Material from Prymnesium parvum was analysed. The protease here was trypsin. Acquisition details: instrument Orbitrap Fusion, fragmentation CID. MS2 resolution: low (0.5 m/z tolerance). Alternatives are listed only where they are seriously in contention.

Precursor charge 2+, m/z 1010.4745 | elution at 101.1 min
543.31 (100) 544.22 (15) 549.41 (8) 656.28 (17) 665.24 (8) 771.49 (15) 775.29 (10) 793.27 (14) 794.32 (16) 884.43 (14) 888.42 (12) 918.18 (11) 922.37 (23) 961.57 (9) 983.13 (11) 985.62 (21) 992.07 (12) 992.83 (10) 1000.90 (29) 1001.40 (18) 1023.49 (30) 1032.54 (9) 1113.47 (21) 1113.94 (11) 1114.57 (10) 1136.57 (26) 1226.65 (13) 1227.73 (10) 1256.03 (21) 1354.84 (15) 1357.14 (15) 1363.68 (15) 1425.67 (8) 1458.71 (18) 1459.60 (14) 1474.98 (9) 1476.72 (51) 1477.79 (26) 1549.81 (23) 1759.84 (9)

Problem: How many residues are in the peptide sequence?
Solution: A total of 17 residues.

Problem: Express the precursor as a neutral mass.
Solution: First m/z − 1.00728, then × 2: 2018.934 Da.

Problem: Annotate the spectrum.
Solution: 549.41 [y4], 771.49 [b7], 794.32 [y6], 884.43 [b8], 888.42 [y15²⁺], 922.37 [y7], 1001.40 [prec-H2O²⁺], 1023.49 [y8], 1136.57 [y9], 1226.65 [b11], 1227.73 [b11 M+1]

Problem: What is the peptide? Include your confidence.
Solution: LMDEGPQLLTQMNEC[+57.0215]IK, probability 99%